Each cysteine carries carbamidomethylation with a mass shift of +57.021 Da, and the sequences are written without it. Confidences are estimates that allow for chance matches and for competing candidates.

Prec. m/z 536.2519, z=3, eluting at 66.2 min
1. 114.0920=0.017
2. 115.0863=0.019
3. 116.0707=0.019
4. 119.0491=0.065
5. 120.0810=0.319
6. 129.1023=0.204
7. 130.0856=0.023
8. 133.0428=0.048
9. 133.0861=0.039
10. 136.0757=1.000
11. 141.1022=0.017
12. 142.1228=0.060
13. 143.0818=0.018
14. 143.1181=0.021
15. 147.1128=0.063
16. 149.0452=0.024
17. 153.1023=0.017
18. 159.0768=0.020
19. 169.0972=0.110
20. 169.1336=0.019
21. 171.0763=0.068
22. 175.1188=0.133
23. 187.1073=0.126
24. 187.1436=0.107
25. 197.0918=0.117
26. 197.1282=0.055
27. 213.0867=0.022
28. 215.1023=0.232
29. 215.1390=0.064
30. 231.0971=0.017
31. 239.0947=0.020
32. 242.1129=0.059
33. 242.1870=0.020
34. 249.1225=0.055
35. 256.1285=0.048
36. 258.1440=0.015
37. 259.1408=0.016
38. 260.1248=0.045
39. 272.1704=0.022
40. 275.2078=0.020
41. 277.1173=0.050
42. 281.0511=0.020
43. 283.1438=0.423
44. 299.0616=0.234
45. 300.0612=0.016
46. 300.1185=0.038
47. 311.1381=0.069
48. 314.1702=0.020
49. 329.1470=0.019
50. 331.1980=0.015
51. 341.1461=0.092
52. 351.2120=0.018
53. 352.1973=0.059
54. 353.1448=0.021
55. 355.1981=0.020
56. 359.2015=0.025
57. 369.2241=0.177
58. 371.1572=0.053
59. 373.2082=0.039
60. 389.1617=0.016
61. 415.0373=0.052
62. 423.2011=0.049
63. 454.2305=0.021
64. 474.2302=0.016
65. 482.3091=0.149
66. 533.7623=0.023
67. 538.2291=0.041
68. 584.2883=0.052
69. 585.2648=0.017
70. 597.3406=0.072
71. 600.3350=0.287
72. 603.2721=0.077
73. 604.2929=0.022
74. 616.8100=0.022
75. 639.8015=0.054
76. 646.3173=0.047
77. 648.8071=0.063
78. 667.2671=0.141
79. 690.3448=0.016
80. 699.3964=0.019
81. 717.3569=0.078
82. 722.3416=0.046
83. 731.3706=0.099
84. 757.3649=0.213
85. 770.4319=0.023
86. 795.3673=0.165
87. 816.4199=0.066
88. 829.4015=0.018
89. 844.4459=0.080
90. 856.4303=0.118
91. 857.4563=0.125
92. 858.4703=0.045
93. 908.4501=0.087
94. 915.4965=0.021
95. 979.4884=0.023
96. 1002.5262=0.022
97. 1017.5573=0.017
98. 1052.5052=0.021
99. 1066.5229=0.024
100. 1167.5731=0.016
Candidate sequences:
1. YFETSALKEDM[Oxidation]TR, 99%
Chemical formula: C69H107N17O25S; Calculated mass: 1605.7345 Da; Precursor mass error: -0.4 ppm; Intensity explained: 44%; Backbone bonds with an ion: 11 of 12; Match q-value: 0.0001; Source protein: Microtubule-associated protein 2 (Map2, P20357); Residues: 570-582; Stretches of unproven order: M11-T12
Interpreted peaks: 120.0810 is imm(F), 136.0757 is imm(Y), 175.1188 is y1, 242.1129 is int. TSA-H2O, 259.1408 is y2-NH3, 260.1248 is int. TSA, 283.1438 is a2, 311.1381 is b2, 359.2015 is y3-CH4SO, 373.2082 is int. TSAL, 423.2011 is y3, 474.2302 is y4-CH4SO, 533.7623 is y9++, 538.2291 is y4, 584.2883 is y10++, 603.2721 is y5-CH4SO, 616.8100 is y11-CH4SO++, 639.8015 is y11-H2O++, 648.8071 is y11++, 667.2671 is y5, 690.3448 is y12-CH4SO++, 722.3416 is y12++, 731.3706 is y6-CH4SO, 795.3673 is y6, 844.4459 is y7-CH4SO, 908.4501 is y7, 979.4884 is y8, 1002.5262 is y9-CH4SO, 1066.5229 is y9, 1167.5731 is y10

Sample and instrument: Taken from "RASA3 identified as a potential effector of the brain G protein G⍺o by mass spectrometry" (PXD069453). The sample under study is from Mus musculus. Protein cleavage by trypsin. The mass spectrometer was Q Exactive Plus.